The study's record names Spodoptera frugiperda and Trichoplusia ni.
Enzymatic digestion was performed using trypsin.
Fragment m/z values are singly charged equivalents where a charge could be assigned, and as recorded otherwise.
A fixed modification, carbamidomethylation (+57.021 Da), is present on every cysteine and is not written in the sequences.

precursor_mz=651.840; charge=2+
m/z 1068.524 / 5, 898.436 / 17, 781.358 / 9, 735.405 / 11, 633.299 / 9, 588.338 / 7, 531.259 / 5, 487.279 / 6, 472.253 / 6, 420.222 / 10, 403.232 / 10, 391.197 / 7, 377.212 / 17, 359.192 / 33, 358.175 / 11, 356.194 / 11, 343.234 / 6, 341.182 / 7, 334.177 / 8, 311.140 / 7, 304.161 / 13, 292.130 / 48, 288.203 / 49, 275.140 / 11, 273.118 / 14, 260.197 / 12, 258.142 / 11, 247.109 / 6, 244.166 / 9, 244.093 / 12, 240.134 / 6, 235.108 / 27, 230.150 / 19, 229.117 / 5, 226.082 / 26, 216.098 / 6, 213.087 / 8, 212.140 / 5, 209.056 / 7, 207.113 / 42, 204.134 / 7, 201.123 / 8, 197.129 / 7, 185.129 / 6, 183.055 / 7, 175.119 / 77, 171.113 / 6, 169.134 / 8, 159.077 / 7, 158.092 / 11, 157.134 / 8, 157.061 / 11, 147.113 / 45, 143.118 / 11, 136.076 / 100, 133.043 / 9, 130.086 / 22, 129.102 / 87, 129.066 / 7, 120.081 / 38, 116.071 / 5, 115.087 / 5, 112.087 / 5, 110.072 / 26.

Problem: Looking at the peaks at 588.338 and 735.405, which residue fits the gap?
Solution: The spacing of 147.067 matches phenylalanine (F), whose residue mass is 147.068.

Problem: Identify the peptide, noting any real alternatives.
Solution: YAGLYFTKPDK (0.99)

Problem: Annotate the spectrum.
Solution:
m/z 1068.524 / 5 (?), 898.436 / 17 (?), 781.358 / 9 (?), 735.405 / 11 (y6), 633.299 / 9 (?), 588.338 / 7 (y5), 531.259 / 5 (?), 487.279 / 6 (?), 472.253 / 6 (?), 420.222 / 10 (?), 403.232 / 10 (?), 391.197 / 7 (?), 377.212 / 17 (?), 359.192 / 33 (y3), 358.175 / 11 (?), 356.194 / 11 (?), 343.234 / 6 (?), 341.182 / 7 (y3-H2O), 334.177 / 8 (int(GLY)), 311.140 / 7 (?), 304.161 / 13 (?), 292.130 / 48 (b3), 288.203 / 49 (?), 275.140 / 11 (?), 273.118 / 14 (?), 260.197 / 12 (?), 258.142 / 11 (?), 247.109 / 6 (?), 244.166 / 9 (?), 244.093 / 12 (?), 240.134 / 6 (?), 235.108 / 27 (b2), 230.150 / 19 (?), 229.117 / 5 (?), 226.082 / 26 (?), 216.098 / 6 (?), 213.087 / 8 (?), 212.140 / 5 (?), 209.056 / 7 (?), 207.113 / 42 (a2), 204.134 / 7 (?), 201.123 / 8 (?), 197.129 / 7 (?), 185.129 / 6 (?), 183.055 / 7 (?), 175.119 / 77 (?), 171.113 / 6 (?), 169.134 / 8 (?), 159.077 / 7 (?), 158.092 / 11 (?), 157.134 / 8 (?), 157.061 / 11 (?), 147.113 / 45 (y1), 143.118 / 11 (?), 136.076 / 100 (imm Y), 133.043 / 9 (?), 130.086 / 22 (y1-NH3), 129.102 / 87 (y1-H2O), 129.066 / 7 (?), 120.081 / 38 (imm F), 116.071 / 5 (?), 115.087 / 5 (?), 112.087 / 5 (?), 110.072 / 26 (?).

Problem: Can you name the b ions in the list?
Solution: b2 and b3.

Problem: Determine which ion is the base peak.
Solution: Assignment for m/z 136.076: imm Y, i.e. the immonium ion of tyrosine.

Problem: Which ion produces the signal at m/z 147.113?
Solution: The identity of the m/z 147.113 peak is y1: the last residue (K), charge 1+.